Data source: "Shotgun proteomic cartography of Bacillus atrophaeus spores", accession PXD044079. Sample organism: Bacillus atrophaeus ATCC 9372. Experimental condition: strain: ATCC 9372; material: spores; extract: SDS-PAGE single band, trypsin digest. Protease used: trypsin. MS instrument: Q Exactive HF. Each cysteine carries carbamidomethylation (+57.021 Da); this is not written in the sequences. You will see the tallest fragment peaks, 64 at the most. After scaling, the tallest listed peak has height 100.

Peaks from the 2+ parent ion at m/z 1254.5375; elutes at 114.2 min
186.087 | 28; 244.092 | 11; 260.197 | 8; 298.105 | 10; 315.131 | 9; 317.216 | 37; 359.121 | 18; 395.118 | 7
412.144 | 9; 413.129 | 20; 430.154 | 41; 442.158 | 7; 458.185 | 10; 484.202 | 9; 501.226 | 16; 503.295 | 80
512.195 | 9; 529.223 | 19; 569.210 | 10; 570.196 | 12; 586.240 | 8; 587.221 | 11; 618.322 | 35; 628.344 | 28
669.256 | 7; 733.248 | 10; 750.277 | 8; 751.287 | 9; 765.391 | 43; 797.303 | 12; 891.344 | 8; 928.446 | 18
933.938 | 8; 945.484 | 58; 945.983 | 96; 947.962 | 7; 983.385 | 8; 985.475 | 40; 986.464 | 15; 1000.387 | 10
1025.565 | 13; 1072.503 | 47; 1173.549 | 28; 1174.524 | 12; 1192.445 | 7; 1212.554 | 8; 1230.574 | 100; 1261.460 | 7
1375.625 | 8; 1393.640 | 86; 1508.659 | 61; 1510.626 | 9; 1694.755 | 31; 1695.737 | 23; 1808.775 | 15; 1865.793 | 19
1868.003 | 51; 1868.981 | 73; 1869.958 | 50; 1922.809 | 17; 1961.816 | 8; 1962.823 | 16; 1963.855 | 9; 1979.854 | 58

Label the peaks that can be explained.
y2 260.197
y3 317.216
y4 503.295
y5 618.322
y6 765.391
y7 928.446
y8 985.475
y9 1072.503
y10 1173.549
y11 1230.574
y12 1393.640
y13 1508.659
y14 1694.755
y15 1808.775
y16 1865.793
y17 1922.809
y18 1979.854
b2 186.087
b3 315.131
b4 430.154
b5 529.223
b6 586.240
y11-H2O 1212.554
y12-H2O 1375.625
y18-H2O 1961.816
y18-NH3 1962.823
b3-NH3 298.105
b4-H2O 412.144
b4-NH3 413.129
b5-NH3 512.195
b6-NH3 569.210
b9-NH3 797.303
b10-NH3 983.385
b12-NH3 1261.460
a5 501.226
int. NE 244.092
int. NED 359.121
int. NEDV 458.185

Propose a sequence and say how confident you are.
1) ANEDVGGGNWDYGTSGYFDWGIK (prob. 0.99)

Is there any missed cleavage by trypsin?
The peptide contains none.

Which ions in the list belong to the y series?
y2, y3, y4, y5, y6, y7, y8, y9, y10, y11, y12, y13, y14, y15, y16, y17 and y18.

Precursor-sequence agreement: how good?
We calculate m/z 1254.5406, so the error is -2.4 ppm.

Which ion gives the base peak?
The ion y11 accounts for m/z 1230.574: the last 11 residues (GTSGYFDWGIK), charge 1+.